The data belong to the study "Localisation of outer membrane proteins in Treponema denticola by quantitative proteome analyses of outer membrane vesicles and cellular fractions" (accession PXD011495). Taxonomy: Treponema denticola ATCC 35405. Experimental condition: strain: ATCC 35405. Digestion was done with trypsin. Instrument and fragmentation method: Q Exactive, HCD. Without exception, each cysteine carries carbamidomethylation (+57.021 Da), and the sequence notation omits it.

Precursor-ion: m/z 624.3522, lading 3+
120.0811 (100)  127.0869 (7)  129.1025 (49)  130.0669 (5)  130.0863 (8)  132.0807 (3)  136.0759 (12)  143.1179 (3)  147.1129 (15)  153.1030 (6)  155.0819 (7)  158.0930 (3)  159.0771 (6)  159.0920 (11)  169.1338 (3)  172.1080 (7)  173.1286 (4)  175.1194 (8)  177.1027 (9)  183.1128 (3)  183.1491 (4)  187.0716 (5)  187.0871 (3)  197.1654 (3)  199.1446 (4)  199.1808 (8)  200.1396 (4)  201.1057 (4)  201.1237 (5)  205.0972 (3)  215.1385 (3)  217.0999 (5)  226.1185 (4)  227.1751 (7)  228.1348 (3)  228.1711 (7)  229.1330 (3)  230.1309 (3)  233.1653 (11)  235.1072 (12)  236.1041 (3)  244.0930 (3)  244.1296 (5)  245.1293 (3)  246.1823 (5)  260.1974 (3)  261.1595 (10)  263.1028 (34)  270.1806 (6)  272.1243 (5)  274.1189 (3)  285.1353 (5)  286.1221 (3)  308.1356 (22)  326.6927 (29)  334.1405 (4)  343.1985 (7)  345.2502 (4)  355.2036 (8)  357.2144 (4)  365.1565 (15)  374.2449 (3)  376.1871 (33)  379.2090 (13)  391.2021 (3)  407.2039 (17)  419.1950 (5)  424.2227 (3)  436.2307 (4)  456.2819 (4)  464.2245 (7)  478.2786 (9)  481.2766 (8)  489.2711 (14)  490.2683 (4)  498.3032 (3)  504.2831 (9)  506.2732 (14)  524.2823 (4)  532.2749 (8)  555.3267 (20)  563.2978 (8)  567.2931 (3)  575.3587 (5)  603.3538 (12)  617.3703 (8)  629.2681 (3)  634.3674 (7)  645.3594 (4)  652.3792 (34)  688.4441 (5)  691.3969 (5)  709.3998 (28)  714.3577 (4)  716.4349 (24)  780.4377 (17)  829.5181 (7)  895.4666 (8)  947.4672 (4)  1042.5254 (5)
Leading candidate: VKDFLIIFDAGPGH[Oxidation]VVK
Posterior probability: 80%
Runners-up: VKDFLIIFDAGP[Oxidation]GHVVK (prob. 10%)
Species: Treponema denticola
Peak annotations, taking the likeliest candidate: 120.08: Imm-F, 129.10: y1-H2O, 130.09: y1-NH3, 147.11: y1, 173.13: y3^2+, 226.12: internal AGP, 228.17: b2, 244.09: internal DAG, 246.18: y2, 308.14: internal PGH[Oxidation], 326.69: y6^2+, 334.14: internal FDA, 343.20: b3, 345.25: y3, 355.20: y7^2+, 365.16: internal GPGH[Oxidation], 374.24: internal FLI, 376.19: internal DFL, 407.20: internal PGH[Oxidation]V, 481.28: y4-NH3, 489.27: internal DFLI, 490.27: b4, 498.30: y4, 504.28: internal KDFL, 506.27: internal PGH[Oxidation]VV, 555.33: y5, 575.36: a5, 603.35: b5, 652.38: y6, 688.44: a6, 691.40: y13^2+, 709.40: y7, 716.43: b6, 780.44: y8, 829.52: b7, 895.47: y9, 1042.53: y10